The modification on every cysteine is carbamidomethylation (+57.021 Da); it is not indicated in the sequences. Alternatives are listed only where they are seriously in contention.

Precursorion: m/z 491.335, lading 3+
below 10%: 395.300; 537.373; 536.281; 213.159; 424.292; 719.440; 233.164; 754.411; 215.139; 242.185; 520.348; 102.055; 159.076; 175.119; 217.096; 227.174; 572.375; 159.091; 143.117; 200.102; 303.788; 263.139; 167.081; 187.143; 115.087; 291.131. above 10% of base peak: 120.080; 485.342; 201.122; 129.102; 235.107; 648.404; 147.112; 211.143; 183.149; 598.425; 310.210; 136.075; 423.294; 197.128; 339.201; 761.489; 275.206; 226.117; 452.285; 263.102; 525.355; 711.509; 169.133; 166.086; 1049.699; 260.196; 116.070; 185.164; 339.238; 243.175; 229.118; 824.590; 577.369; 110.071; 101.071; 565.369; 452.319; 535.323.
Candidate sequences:
1) LPVIPQLIIPIKK - confident
Mods: none | Monoisotopic mass: 1470.9902 Da | Explained intensity: 51% | Backbone bonds with an ion: 10 of 12 | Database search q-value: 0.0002 | Protein: Parkin coregulated gene protein homolog (LOC116304252, A0A6P8IRP8) | Location: 149-161 | Observed mass: 1470.983 Da | Peptide ends: one end was not made by the enzyme | Stretches of unproven order: L1-P2, P10-I11
What each peak is: [(101.071, "imm(Q)"), (129.102, "y1-H2O"), (147.112, "y1"), (183.149, "a2"), (211.143, "b2"), (243.175, "y4^2+"), (275.206, "y2"), (310.210, "b3"), (339.201, "int(IPQ)"), (339.238, "int(PIK)"), (395.300, "a4"), (423.294, "b4"), (452.285, "int(IPQL)"), (452.319, "int(IPIK)"), (485.342, "y4"), (520.348, "b5"), (525.355, "y9^2+"), (535.323, "int(PVIPQ)"), (565.369, "int(PQLII)"), (598.425, "y5"), (648.404, "b6"), (711.509, "y6"), (761.489, "b7"), (824.590, "y7"), (1049.699, "y9")]

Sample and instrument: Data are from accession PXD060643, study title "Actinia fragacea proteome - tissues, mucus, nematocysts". The biological source of the sample is Actinia fragacea. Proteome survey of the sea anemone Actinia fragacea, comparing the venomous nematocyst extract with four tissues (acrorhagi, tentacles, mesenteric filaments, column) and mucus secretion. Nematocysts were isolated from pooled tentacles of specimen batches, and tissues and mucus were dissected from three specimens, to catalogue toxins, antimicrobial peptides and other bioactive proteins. Protein cleavage by trypsin. Mass spectrometer: Q Exactive HF. Fragmentation method: HCD.